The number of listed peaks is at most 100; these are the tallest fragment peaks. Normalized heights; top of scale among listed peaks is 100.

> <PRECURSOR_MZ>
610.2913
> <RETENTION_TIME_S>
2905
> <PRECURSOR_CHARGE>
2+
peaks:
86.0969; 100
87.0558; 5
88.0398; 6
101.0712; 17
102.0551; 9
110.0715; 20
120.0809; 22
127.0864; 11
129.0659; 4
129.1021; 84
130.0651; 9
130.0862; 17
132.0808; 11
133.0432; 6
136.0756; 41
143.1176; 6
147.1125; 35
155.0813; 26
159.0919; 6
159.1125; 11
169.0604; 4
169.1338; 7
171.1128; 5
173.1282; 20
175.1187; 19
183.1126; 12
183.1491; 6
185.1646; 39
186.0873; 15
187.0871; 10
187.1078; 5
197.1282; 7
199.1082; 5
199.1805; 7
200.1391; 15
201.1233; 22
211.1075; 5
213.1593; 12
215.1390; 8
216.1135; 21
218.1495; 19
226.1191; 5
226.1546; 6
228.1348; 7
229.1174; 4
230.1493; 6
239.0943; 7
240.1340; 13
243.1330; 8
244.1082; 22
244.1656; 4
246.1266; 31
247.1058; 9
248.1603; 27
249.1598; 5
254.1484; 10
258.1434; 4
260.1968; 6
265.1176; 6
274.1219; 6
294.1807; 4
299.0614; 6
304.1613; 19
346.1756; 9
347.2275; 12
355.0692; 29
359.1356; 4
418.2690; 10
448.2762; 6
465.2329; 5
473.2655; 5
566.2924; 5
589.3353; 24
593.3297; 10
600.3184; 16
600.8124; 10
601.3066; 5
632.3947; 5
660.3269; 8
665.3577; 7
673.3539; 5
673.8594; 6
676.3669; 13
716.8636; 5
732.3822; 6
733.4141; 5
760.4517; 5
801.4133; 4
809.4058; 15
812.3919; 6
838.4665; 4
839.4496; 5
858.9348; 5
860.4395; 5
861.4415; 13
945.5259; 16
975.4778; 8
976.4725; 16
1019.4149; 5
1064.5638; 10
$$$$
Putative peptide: GWDGQSPPTFK
ID confidence: 99%
Modifications: none; Molecular formula: C56H78N14O17; Monoisotopic mass: 1218.5669 Da; Explained intensity: 24%; Bonds covered: 6 of 10; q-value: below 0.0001; Protein match: Dihydropyrimidine dehydrogenase [NADP(+)] (100121034, A0A7M7G545); Residues: 848-858; Taxon: Nasonia vitripennis
Identified fragments: immonium D (88.0398) | immonium Q (101.0712) | immonium F (120.0809) | y1-H2O (129.1021) | y1-NH3 (130.0862) | y1 (147.1125) | immonium W (159.0919) | a2 (216.1135) | b2 (244.1082) | y2 (294.1807) | b3 (359.1356) | y5 (589.3353) | y6 (676.3669) | y8 (861.4415) | y9 (976.4725)

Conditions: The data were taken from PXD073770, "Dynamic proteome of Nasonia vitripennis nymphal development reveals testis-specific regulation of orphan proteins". The sample under study is from Nasonia vitripennis. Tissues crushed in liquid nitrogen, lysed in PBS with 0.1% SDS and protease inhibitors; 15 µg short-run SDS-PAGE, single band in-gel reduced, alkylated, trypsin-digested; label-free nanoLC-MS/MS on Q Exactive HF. Cleavage enzyme: trypsin. MS used: Q Exactive HF.